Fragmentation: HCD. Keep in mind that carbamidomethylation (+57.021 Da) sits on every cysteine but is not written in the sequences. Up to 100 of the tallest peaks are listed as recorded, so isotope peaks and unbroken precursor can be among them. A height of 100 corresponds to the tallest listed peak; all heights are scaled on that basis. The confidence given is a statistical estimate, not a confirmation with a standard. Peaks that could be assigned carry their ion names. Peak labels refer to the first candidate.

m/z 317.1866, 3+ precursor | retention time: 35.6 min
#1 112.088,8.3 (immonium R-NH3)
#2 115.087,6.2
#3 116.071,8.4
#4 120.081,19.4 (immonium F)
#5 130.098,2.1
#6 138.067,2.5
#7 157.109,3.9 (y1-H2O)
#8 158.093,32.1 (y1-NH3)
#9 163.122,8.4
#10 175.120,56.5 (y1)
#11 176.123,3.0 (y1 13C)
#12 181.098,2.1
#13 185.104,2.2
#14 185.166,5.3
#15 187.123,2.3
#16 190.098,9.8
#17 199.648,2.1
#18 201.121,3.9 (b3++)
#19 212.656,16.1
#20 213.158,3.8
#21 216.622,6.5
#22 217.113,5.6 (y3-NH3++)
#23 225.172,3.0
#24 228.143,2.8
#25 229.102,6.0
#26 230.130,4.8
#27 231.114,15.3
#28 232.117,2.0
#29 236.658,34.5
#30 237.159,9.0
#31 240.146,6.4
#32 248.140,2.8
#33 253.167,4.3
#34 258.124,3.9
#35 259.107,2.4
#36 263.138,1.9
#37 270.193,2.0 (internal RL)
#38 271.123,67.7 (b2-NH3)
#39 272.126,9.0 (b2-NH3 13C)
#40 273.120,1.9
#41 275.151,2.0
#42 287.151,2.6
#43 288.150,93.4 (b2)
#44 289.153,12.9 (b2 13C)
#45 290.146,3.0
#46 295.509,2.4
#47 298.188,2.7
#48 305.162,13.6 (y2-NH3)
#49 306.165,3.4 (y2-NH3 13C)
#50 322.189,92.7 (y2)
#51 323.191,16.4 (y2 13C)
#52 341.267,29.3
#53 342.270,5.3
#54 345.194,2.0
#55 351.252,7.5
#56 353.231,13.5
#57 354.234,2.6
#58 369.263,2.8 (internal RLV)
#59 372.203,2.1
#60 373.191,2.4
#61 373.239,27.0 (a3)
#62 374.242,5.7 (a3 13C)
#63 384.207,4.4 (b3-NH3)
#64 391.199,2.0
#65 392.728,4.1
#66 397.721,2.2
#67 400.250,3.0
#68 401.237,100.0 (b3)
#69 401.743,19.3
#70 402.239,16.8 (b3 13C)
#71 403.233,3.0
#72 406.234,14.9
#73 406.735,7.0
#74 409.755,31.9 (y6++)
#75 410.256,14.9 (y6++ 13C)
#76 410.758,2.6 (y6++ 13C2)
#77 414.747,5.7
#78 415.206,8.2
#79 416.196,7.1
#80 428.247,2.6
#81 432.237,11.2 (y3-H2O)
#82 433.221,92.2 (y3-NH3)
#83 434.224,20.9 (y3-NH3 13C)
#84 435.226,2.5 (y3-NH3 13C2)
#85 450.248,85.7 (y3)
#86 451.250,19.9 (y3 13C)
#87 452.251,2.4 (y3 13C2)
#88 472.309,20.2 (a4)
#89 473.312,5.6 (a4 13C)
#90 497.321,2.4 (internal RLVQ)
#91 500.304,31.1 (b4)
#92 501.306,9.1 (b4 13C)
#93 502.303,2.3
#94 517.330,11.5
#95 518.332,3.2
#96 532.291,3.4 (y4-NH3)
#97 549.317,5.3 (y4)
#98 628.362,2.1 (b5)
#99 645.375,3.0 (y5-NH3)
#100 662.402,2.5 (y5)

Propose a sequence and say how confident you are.
MRLVQFR [near certain, 99%]

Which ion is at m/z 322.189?
For m/z 322.189, the assignment is y2: the last 2 residues (FR), charge 1+.

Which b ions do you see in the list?
b2, b3, b4 and b5.